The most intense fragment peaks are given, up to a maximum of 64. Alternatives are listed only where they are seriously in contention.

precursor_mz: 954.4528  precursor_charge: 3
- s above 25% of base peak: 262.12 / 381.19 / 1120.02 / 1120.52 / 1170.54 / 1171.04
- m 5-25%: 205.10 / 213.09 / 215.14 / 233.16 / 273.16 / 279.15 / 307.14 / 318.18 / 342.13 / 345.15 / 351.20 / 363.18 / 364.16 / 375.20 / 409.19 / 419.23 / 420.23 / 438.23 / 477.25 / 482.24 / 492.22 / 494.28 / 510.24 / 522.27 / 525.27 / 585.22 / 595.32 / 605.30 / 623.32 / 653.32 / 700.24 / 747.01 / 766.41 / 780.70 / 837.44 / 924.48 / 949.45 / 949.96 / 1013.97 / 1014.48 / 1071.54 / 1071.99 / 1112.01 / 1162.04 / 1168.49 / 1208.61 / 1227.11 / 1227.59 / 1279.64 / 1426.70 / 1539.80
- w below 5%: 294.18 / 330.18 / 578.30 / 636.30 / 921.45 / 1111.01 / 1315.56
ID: GFGFITPDEGGEDLFAHFSAIQSSGFK
Confidence: 99%
Other candidates: none
Mods: none | Formula: C132H185N31O41 | Monoisotopic mass: 2860.3344 Da | Cleavages seen: 20 of 26 | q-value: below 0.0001 | Observed mass: 2860.337 Da | Order not fixed by the main ion series: G1-F2, P7-D8, G10-D13, F26-K27
Peak assignments:
294.18  y2
351.20  y3
438.23  y4
525.27  y5
653.32  y6
766.41  y7
837.44  y8
419.23  y8^2
924.48  y9
1071.54  y10
1208.61  y11
1279.64  y12
1426.70  y13
1539.80  y14
949.45  y18^2
1013.97  y19^2
1120.02  y21^2
1170.54  y22^2
205.10  b2
262.12  b3
409.19  b4
522.27  b5
623.32  b6
420.23  y4-H2O
636.30  y6-NH3
1111.01  y21-H2O^2
1162.04  y22-NH3^2
605.30  b6-H2O
381.19  a4
494.28  a5
595.32  a6
213.09  PD internal
215.14  IT internal
318.18  GFI internal
342.13  PDE internal
585.22  PDEGGE internal
949.96  y18^2 iso1
1014.48  y19^2 iso1
1120.52  y21^2 iso1
1171.04  y22^2 iso1

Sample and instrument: Digestion: trypsin. The instrument was Q Exactive.